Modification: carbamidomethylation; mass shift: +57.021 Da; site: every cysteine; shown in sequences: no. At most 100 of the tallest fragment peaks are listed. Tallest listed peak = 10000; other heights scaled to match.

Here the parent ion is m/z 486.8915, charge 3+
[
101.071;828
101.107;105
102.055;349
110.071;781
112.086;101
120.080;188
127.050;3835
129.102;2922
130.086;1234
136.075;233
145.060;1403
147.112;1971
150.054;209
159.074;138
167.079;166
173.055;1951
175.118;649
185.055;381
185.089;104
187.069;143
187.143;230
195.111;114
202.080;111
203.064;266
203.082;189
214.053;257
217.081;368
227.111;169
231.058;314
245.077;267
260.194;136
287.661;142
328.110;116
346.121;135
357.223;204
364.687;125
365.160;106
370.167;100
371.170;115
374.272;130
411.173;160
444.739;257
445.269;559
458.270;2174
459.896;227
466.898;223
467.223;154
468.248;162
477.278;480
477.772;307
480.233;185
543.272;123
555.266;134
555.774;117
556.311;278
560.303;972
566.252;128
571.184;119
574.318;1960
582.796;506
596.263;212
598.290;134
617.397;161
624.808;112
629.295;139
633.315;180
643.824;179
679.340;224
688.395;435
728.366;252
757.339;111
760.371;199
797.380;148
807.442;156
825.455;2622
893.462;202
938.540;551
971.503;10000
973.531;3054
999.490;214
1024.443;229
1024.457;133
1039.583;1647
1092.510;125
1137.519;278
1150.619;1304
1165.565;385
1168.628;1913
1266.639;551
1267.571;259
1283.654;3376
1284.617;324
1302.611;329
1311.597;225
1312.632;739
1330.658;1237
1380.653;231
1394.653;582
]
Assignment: M(ox)M(ox)FEKGEPTQTK [90%]
Mods: oxidation on M1 and oxidation on M2
Molecular formula: C61H99N15O22S2
Cleavages seen: 6 of 11
Protein match: LIM domain and actin-binding protein 1 (LIMA1, Q9UHB6)
Residues: 199-210
Observed mass: 1457.653 Da
Fragment matches:
y1-H2O 129.102
y1 147.112
y5 574.318
y1-NH3 130.086
imm(Q) 101.071
y10++ 582.796
imm(E) 102.055
y5-H2O 556.311
y8++ 444.739
y11 1311.597
y9-H2O 999.490
y7 760.371
imm(F) 120.080
y5++ 287.661
b4 571.184
imm(K) 101.107

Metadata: Species: Homo sapiens. The protein sample was treated with trypsin for digestion. The measurements were made on Q Exactive. The peak lists were processed by MaxQuant, which moves fragments of known charge to their 1+ m/z.